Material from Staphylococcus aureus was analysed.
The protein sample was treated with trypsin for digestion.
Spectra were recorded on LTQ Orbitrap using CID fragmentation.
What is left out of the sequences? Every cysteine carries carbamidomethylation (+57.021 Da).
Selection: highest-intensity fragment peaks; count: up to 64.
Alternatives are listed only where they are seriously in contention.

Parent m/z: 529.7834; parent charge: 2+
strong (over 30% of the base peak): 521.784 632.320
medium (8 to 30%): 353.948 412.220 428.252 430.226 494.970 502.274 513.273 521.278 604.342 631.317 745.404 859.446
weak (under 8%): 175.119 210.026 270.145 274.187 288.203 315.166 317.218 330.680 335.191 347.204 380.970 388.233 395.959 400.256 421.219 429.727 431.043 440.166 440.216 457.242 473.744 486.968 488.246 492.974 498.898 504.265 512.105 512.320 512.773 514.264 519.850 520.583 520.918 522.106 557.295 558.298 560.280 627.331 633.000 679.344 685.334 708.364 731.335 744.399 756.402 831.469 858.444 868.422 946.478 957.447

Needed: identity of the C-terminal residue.
R = arginine.

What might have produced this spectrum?
LSNIENNVR
P(correct): 0.99

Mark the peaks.
y1 +R 175.12; y2 +V 274.19; y3 +N 388.23; y4 +N 502.27; y5 +E 631.32; y6 +I 744.40; y7 +N 858.44; y7²⁺ 429.73; b3 +LSN 315.17; b4 +I 428.25; b5 +E 557.30; a4 400.26

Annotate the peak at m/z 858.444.
That's y7 at m/z 858.444, in other words the last 7 residues (NIENNVR), charge 1+.

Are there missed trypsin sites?
None.

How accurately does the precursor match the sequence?
m/z calculated: 529.7831. Resulting error: +0.6 ppm.